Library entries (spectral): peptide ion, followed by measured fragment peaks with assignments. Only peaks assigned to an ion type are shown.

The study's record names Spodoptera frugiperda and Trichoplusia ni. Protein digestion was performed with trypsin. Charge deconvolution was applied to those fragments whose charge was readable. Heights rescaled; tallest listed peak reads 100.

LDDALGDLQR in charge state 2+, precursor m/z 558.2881
mz[112.087] = 6 Imm-R-NH3
mz[143.118] = 7 internal-LG-CO
mz[157.133] = 17 internal-AL-CO
mz[158.092] = 13 y(1)-NH3
mz[159.076] = 19 internal-DA-CO
mz[171.113] = 5 internal-LG
mz[175.119] = 93 y(1)
mz[185.128] = 9 internal-AL
mz[187.071] = 16 internal-DA
mz[201.123] = 43 a(2)
mz[211.107] = 4 b(2)-H2O
mz[229.118] = 39 b(2)
mz[231.061] = 10 internal-DD
mz[242.150] = 8 internal-LQ
mz[286.148] = 13 y(2)-NH3
mz[302.098] = 28 internal-DDA
mz[303.177] = 8 y(2)
mz[344.145] = 58 b(3)
mz[387.187] = 9 a(4)
mz[397.170] = 4 b(4)-H2O
mz[399.230] = 7 y(3)-NH3
mz[415.182] = 11 b(4)
mz[416.261] = 69 y(3)
mz[514.260] = 5 y(4)-NH3
mz[531.287] = 11 y(4)
mz[571.278] = 5 y(5)-NH3
mz[588.309] = 100 y(5)
mz[701.393] = 55 y(6)
mz[772.429] = 40 y(7)
mz[887.457] = 52 y(8)
mz[1002.483] = 33 y(9)
Estimated confidence: 99%

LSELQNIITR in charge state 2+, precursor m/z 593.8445
mz[173.129] = 15 a(2)
mz[175.119] = 12 y(1)
mz[183.113] = 14 b(2)-H2O
mz[189.087] = 1 internal-SE-CO
mz[197.128] = 5 internal-IT-H2O
mz[199.071] = 5 internal-SE-H2O
mz[201.124] = 17 b(2)
mz[215.139] = 4 internal-IT
mz[217.082] = 10 internal-SE
mz[225.123] = 2 internal-EL-H2O
mz[228.134] = 1 internal-NI
mz[242.150] = 7 internal-LQ
mz[243.134] = 2 internal-EL
mz[276.167] = 16 y(2)
mz[312.155] = 32 b(3)-H2O
mz[330.167] = 25 b(3)
mz[356.192] = 2 internal-LQN
mz[371.241] = 2 y(3)-H2O
mz[389.251] = 32 y(3)
mz[415.255] = 2 a(4)
mz[429.258] = 4 y(7)++
mz[443.248] = 4 b(4)
mz[502.342] = 13 y(4)
mz[554.289] = 2 b(5)-NH3
mz[599.354] = 4 y(5)-NH3
mz[616.379] = 62 y(5)
mz[685.347] = 2 b(6)
mz[726.430] = 2 y(6)-H2O
mz[727.413] = 12 y(6)-NH3
mz[744.437] = 100 y(6)
mz[840.488] = 2 y(7)-NH3
mz[857.519] = 73 y(7)
mz[968.550] = 6 y(8)-H2O
mz[969.536] = 4 y(8)-NH3
mz[986.561] = 66 y(8)
mz[1055.578] = 14 y(9)-H2O
mz[1073.596] = 71 y(9)
Estimated confidence: 99%